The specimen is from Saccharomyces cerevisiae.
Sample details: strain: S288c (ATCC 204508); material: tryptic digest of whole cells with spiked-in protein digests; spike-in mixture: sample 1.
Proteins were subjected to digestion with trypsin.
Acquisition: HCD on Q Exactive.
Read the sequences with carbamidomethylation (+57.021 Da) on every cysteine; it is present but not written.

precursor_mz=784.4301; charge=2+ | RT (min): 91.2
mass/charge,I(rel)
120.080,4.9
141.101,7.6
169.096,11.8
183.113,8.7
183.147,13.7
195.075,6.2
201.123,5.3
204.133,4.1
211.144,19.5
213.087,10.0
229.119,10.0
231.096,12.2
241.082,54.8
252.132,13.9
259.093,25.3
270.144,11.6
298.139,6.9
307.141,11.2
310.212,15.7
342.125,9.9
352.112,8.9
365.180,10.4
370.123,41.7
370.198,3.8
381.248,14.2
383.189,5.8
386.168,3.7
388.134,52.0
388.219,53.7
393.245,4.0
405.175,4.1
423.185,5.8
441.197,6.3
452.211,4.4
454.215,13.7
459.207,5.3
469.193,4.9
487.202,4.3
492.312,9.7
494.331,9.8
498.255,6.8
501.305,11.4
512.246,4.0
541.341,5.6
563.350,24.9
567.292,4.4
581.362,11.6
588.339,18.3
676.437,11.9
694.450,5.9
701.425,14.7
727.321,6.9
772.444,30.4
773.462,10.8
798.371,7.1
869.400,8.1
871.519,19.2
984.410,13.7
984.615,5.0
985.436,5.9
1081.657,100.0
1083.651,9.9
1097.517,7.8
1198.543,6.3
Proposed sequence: EEEVPLVALSLPSGK
Confidence: confident
Close rivals: n/a
Mods: none; Monoisotopic mass: 1566.8505 Da; Error: -3.1 ppm; Intensity explained: 65%; Protein match: Histidine biosynthesis trifunctional protein (HIS4, P00815); Order taken from the database: P12-S13, G14-K15
Ions assigned:
183.11  int. LS-H2O
183.15  int. PL-CO
201.12  int. LS
204.13  y2
211.14  int. PL
229.12  int. EV
231.10  a2
241.08  b2-H2O
259.09  b2
310.21  int. VPL
370.12  b3-H2O
381.25  int. PLVA
388.13  b3
388.22  y4
459.21  a4
469.19  b4-H2O
487.20  b4
494.33  int. PLVAL
501.31  y5
541.34  y11^2
581.36  int. PLVALS
588.34  y6
701.43  y7
772.44  y8
871.52  y9
984.62  y10
1081.66  y11